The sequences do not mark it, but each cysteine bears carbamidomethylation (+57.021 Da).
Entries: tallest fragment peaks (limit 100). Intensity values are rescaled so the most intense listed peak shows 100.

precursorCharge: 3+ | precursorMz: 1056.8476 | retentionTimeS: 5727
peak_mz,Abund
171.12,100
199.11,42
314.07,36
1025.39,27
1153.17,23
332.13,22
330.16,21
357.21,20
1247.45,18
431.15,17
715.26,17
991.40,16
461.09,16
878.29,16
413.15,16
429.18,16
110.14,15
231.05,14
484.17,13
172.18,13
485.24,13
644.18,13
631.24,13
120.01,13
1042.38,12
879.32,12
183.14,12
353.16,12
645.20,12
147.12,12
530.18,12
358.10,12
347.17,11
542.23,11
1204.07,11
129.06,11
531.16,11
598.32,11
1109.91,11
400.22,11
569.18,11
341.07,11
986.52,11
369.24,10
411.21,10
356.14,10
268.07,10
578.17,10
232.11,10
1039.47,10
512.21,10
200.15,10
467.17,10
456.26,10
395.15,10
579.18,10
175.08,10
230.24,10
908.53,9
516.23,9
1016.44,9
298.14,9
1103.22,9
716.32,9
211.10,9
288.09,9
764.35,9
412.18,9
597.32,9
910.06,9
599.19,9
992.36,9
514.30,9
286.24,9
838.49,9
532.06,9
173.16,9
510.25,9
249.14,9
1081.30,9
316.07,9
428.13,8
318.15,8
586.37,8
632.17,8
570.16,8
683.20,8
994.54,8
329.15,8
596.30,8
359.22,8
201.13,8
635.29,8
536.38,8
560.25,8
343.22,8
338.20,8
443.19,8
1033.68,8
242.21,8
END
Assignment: VVDDTFSTSTQFAAHEVLTQLYACHLSK
ID confidence: 99%
Alternative assignments: n/a
Mods: only the fixed ones | Molecular formula: C140H214N36O46S | Monoisotopic mass: 3167.5234 Da | Error: -0.8 ppm | Explained intensity: 32% | Bond coverage: 13 of 27 | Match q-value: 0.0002 | Protein: Uncharacterized protein (SPN3US_0074, G5DEG7) | Position in protein: 147-174 | Order not shown by the fragments: F6-S7, T8-Q11, F12-Q20, L26-S27
Assignments:
147.12 y1
347.17 y3
484.17 y4
644.18 y5
715.26 y6
878.29 y7
991.40 y8
994.54 y17++
199.11 b2
314.07 b3
429.18 b4
530.18 b5
764.35 b7
129.06 y1-H2O
329.15 y3-H2O
467.17 y4-NH3
171.12 a2
1025.39 b19++ or a10
120.01 imm F
716.32 y6 isotope
992.36 y8 isotope

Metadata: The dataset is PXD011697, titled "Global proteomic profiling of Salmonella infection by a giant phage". The sample material stems from Salmonella phage SPN3US. Experimental condition: material: cells; medium: M9CA medium with glucose. The digest was prepared with trypsin. Measurements were performed with Orbitrap Fusion Lumos as the instrument. The fragment scans are low resolution (about ±0.5 m/z).